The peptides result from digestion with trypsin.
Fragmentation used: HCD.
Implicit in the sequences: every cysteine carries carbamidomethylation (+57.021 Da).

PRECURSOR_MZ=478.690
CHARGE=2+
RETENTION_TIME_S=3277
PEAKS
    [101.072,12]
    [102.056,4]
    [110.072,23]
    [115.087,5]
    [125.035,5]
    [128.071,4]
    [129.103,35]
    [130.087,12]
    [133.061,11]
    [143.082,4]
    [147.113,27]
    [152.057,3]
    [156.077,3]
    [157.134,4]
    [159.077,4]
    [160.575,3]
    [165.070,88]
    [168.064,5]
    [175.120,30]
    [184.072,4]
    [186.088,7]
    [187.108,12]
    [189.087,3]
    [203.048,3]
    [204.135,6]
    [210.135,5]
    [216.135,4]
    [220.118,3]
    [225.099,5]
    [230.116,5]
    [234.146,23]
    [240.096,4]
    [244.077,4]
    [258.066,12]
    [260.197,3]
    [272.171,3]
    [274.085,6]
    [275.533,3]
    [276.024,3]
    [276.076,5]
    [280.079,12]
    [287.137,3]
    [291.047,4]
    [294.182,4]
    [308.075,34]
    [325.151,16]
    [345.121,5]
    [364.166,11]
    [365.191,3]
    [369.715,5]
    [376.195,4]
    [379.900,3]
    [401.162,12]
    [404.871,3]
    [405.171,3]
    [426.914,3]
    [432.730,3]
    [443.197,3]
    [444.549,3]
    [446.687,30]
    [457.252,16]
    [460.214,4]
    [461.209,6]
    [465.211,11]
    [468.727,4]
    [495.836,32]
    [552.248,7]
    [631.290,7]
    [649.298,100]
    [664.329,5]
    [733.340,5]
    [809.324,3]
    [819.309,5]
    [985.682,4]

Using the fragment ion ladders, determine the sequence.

Given a precursor m/z of 478.690 and a charge of 2+, the neutral mass equals 955.365 Da.

From a start of water plus a proton (19.018), the y ions read from the C-terminal end:
y1 147.113: +128.095 = K
y2 204.135: +57.022 = G
y3 364.166: +160.031 = C(+57.02)
y4 465.211: +101.045 = T
y5 552.248: +87.037 = S
y6 649.298: +97.050 = P
y7 809.324: +160.026 = C(+57.02)
Final y -> MH+: 147.05 = M(+15.99)

Calculated mass 955.356 Da; matched peptide M[Oxidation]CPSTCGK.

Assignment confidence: highly likely, 90%
Peak identities: {"y1": 147.11, "y2": 204.14, "y3": 364.17, "y4": 465.21, "y5": 552.25, "y6": 649.30, "y6(2+)": 325.15, "y7": 809.32, "y7(2+)": 405.17, "b2": 308.08, "y1-H2O": 129.10, "y1-NH3": 130.09, "y2-NH3": 187.11, "y6-H2O": 631.29, "b2-CH4SO": 244.08, "a2": 280.08, "p-CH4SO(2+)": 446.69, "int CPS": 345.12}